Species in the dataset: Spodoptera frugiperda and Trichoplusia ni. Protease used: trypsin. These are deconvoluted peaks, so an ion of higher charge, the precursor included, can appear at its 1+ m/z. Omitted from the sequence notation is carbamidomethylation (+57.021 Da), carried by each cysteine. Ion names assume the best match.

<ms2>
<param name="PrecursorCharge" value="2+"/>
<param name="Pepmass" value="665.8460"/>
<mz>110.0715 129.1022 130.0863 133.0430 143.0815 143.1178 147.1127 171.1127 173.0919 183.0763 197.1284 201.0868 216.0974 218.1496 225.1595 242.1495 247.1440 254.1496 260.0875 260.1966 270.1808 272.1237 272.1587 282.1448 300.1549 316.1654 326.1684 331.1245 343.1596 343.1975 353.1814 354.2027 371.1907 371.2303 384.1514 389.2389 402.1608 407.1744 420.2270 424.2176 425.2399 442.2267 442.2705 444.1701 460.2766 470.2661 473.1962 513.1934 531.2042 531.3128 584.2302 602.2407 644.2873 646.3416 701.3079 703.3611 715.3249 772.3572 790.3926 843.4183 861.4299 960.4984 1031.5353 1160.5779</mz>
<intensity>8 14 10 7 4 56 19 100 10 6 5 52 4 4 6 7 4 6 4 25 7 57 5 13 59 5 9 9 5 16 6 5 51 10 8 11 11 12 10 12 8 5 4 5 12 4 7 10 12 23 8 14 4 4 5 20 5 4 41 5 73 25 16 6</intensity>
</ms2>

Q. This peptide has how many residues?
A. 14 residues in total.

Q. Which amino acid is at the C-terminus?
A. Residue: lysine (K).

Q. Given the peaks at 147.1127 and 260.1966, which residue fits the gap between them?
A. Observed difference: 113.0839. Matching residue: leucine or isoleucine (L/I). Residue mass: 113.0841.

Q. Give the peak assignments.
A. 129.1022 (y(1)-H2O); 130.0863 (y(1)-NH3); 143.0815 (int. AA); 143.1178 (a(2)); 147.1127 (y(1)); 171.1127 (b(2)); 173.0919 (int. AE-CO); 183.0763 (int. AE-H2O); 201.0868 (int. AE); 216.0974 (int. ASG); 242.1495 (int. AVA); 260.0875 (int. SGD); 260.1966 (y(2)); 272.1237 (int. AEA); 272.1587 (a(3)); 282.1448 (b(3)-H2O); 300.1549 (b(3)); 331.1245 (int. ASGD); 343.1975 (a(4)); 353.1814 (b(4)-H2O); 371.1907 (b(4)); 371.2303 (y(3)-H2O); 389.2389 (y(3)); 460.2766 (y(4)); 531.3128 (y(5)); 646.3416 (y(6)); 703.3611 (y(7)); 790.3926 (y(8)); 843.4183 (y(9)-H2O); 861.4299 (y(9)); 960.4984 (y(10)); 1031.5353 (y(11)); 1160.5779 (y(12))

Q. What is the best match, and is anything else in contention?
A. VAEAVASGDAAEIK
Match probability: 0.99